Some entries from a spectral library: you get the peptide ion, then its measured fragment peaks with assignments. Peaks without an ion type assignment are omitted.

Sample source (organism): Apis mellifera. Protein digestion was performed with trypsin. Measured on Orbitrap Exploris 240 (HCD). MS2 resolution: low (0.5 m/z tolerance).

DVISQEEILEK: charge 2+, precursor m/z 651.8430
129.2: I = 2028 = y1-H2O
147.3: I = 2439 = y1
187.2: I = 10000 = a2
215.2: I = 5186 = b2
258.2: I = 1602 = y2-H2O
276.2: I = 1324 = y2
328.3: I = 1186 = b3
387.3: I = 929 = a4
389.3: I = 2299 = y3
502.4: I = 1210 = y4
975.6: I = 1086 = y8
Posterior probability: 99%

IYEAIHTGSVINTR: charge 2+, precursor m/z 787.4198
136.2: I = 3013 = imm(Y)
157.2: I = 554 = y1-H2O
175.3: I = 1318 = y1
249.3: I = 5171 = a2
276.2: I = 687 = y2
277.2: I = 5278 = b2
373.2: I = 887 = y3-NH3
390.3: I = 826 = y3
406.3: I = 4756 = b3
407.3: I = 899 = b3 isotope
449.3: I = 954 = a4
477.3: I = 4099 = b4
478.3: I = 1018 = b4 isotope
483.9: I = 2556 = y9-H2O++
492.9: I = 1409 = y9++
503.4: I = 950 = y4
562.4: I = 532 = a5
602.5: I = 649 = y5
640.4: I = 509 = y12-H2O++
689.4: I = 768 = y6
727.4: I = 612 = b6
746.5: I = 5723 = y7
747.5: I = 1227 = y7 isotope
829.6: I = 704 = y8-H2O
847.6: I = 8535 = y8
848.5: I = 2434 = y8 isotope
857.5: I = 495 = a8
966.6: I = 1384 = y9-H2O
984.6: I = 10000 = y9
985.6: I = 4246 = y9 isotope
1097.7: I = 2155 = y10
1098.7: I = 1105 = y10 isotope
1168.7: I = 1389 = y11
1169.7: I = 532 = y11 isotope
1297.8: I = 1193 = y12
1298.8: I = 800 = b12
Posterior probability: 99%

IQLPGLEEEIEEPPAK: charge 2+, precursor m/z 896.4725
147.2: I = 938 = y1
201.2: I = 570 = y2-NH3
225.2: I = 2615 = b2-NH3
242.2: I = 10000 = b2
298.2: I = 606 = y3-NH3
315.3: I = 1324 = y3
327.2: I = 711 = a3
355.3: I = 1017 = b3
394.3: I = 820 = y4-H2O
412.3: I = 8403 = y4
413.2: I = 1647 = y4 isotope
424.3: I = 667 = a4
523.3: I = 1001 = y5-H2O
541.3: I = 840 = y5
670.4: I = 1074 = y6
1041.6: I = 877 = y9
1170.7: I = 728 = y10
1340.8: I = 643 = y12
1437.9: I = 1692 = y13
1438.8: I = 1263 = y13 isotope
Posterior probability: 99%